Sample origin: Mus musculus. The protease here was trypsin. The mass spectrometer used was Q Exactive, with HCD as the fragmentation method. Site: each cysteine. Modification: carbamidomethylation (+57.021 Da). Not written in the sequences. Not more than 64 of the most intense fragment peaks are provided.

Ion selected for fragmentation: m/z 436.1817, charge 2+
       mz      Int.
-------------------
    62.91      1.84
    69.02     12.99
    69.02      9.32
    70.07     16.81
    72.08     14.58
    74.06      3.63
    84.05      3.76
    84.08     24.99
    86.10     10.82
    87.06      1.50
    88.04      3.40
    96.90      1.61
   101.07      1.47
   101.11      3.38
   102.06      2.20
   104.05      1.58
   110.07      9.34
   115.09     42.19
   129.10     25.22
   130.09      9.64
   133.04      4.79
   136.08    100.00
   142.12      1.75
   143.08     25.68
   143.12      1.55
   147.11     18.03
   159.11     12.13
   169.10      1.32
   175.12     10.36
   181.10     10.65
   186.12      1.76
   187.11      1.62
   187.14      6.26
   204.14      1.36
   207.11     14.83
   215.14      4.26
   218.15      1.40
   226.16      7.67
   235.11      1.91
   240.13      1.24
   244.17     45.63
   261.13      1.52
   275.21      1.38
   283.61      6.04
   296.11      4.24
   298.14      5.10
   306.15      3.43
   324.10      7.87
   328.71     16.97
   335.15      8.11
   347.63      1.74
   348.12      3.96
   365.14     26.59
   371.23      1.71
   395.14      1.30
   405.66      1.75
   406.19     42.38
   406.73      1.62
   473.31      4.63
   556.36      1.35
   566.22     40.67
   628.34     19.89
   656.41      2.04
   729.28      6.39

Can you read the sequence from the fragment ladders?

For the precursor at m/z 436.1817 in charge state 2+, the neutral mass is 870.349 Da.

We read the y series from the C-terminus, starting from water plus a proton (19.018):
y1 175.12: +156.10 = R
y2 335.15: +160.03 = C(+57.02)
y3 406.19: +71.04 = A
y4 566.22: +160.03 = C(+57.02)
y5 729.28: +163.06 = Y
Last y ion to MH+: 142.08 = tentatively A + A

From the N-terminus, the b series, with one proton (1.007) as its origin:
b2 143.08: +142.07 = tentatively A + A
b3 306.15: +163.07 = Y

Together the steps give [142.07 Da]YCACR, with each open stretch written as its mass.

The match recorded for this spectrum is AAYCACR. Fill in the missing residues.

Gap 142.07 -> AA (142.074)
Whole peptide: calculated 870.348 Da, measured 870.349.

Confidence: 98%
Annotated peaks: 175.12 (y1), 335.15 (y2), 406.19 (y3), 566.22 (y4), 283.61 (y4 2+), 729.28 (y5), 365.14 (y5 2+), 143.08 (b2), 306.15 (b3), 115.09 (a2), 207.11 (int AY-CO), 235.11 (int AY), 296.11 (int YC-CO), 324.10 (int YC), 395.14 (int AYC), 133.04 (Imm-C(cam)), 136.08 (Imm-Y)